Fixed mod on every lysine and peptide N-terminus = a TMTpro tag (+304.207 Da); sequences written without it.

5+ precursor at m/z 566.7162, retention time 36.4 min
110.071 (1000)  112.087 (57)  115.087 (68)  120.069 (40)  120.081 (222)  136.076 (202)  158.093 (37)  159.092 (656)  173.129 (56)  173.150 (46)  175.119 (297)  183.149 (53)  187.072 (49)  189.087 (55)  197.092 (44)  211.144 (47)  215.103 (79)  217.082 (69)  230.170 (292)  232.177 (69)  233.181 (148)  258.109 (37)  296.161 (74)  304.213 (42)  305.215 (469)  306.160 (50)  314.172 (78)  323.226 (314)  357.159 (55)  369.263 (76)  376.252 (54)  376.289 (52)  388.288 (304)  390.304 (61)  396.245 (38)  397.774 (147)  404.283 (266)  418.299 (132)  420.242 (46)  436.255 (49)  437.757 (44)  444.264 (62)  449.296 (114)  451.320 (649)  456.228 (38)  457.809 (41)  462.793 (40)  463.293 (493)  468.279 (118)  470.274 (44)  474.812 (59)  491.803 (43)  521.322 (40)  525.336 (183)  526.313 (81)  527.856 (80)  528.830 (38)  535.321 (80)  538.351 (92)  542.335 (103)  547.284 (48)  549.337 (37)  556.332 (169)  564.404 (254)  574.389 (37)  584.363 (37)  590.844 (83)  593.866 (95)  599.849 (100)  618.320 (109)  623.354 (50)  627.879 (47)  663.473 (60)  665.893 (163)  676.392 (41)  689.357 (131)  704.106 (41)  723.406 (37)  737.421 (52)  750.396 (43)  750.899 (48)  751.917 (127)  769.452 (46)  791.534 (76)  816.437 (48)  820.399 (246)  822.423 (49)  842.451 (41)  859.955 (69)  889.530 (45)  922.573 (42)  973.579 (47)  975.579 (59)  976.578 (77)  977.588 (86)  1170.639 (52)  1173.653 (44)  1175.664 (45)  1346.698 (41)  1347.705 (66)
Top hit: KGMWSEGN(deam)GSHTIRDLK (near certain)
PTMs: deamidation on N8; Calculated monoisotopic mass: 2828.5425 Da; Mass error: +0.8 ppm; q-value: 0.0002; Protein: Staphylococcal nuclease domain-containing protein 1 (SND1, Q7KZF4); Protein positions: 161-177; Organism: Homo sapiens
Explained peaks: y1 +K (451.32), y2 +L (564.40), y5 2+ +IRD (474.81), y6 2+ +T (525.34), y7 2+ +H (593.87), y7 3+ (396.25), y9 2+ +GS (665.89), y9 3+ (444.26), y10 2+ +N(deam) (723.41), y11 2+ +G (751.92), y12 2+ +E (816.44), y13 2+ +S (859.96), b1 2+ +K (369.26), b2 2+ +G (397.77), b3 2+ +M (463.29), b4 2+ +W (556.33), b5 2+ +S (599.85), b8 2+ +EGN(deam) (750.40), b10 2+ +GS (822.42), b5-H2O 2+ (590.84), internal EG (187.07), internal SE-CO (189.09), internal SE (217.08), imm(H) (110.07), imm(R-NH3) (112.09), imm(W) (159.09), tag ion (305.22), b8 2+ isotope (750.90)

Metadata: The material is from Homo sapiens. Recorded for this sample: strain: LNCaP; material: nuclear lysate. Protein digestion was performed with trypsin. Peptides were fragmented with HCD and the spectra were recorded on Orbitrap Exploris 480.